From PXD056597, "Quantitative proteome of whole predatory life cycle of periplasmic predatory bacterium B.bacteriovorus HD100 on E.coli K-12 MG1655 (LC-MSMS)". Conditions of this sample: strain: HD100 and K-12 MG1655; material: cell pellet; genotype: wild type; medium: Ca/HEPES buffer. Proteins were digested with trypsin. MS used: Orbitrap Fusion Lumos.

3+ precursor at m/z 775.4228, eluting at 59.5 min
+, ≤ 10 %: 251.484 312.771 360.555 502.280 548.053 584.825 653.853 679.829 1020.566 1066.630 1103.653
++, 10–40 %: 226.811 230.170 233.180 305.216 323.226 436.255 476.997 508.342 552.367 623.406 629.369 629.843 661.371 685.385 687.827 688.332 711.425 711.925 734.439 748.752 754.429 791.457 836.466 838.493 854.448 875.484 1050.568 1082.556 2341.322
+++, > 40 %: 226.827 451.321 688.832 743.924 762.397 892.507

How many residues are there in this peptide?
It contains 16 residues.

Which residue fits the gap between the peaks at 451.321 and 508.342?
For a gap of 57.021, the match is glycine (G), with residue mass 57.021.

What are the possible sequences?
[TMTpro]-MIGM[Oxidation]TLVTHQTGPEGK[TMTpro]
Match probability: 0.95

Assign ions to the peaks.
y1+ +K[TMTpro] = 451.321 | y2+ +G = 508.342 | y4+ +PE = 734.439 | y5+ +G = 791.457 | y6+ +T = 892.507 | y7+ +Q = 1020.566 | y9++ +TH = 629.843 | b1+ +[TMTpro]-M = 436.255 | b5+ = 854.448 | y6-NH3+ = 875.484 | b8-CH4SO+ = 1103.653 | whole tag = 305.216

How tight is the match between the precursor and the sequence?
That is an error of -2.6 ppm, since the calculated m/z is 775.4248.

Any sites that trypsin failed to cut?
None present.